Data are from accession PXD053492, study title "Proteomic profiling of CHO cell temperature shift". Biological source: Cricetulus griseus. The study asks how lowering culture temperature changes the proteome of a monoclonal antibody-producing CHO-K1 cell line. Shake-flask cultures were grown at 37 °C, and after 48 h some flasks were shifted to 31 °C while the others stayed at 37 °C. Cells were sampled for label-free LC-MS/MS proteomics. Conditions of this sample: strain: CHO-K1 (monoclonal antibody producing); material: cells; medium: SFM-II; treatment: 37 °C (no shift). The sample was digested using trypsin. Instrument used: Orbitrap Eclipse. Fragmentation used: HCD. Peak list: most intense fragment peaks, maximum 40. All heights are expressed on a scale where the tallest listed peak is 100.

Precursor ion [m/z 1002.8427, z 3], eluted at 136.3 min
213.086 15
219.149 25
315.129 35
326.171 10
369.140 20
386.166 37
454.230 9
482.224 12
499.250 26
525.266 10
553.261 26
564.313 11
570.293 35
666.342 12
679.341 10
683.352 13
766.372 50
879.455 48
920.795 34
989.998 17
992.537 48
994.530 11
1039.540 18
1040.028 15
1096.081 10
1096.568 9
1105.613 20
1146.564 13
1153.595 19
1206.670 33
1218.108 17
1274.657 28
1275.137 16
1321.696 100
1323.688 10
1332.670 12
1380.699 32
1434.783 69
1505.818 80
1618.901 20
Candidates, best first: {"FVPDLEDIVSFEELVKEEGLAEETLR": "90%"}
PTMs: none | Share of listed intensity explained: 20% | Backbone bonds with an ion: 8 of 25 | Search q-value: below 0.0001 | Measured neutral mass: 3005.506 Da
Fragment annotation:
219.149: a(2)
920.795: y(24)^3
989.998: y(17)^2
1039.540: y(18)^2
1096.081: y(19)^2
1146.564: y(10)
1153.595: y(20)^2
1218.108: y(21)^2
1274.657: y(11)
1380.699: y(24)^2
Looks chimeric with: ANEALAIDTLLISDELFR [z=2] - b(3) 315.129, b(4) 386.166, b(5) 499.250, y(4) 564.313, b(6) 570.293, y(5) 679.341, y(6) 766.372, y(7) 879.455, y(8) 992.537, y(10) 1206.670, y(11) 1321.696, y(12) 1434.783, y(13) 1505.818, y(14) 1618.901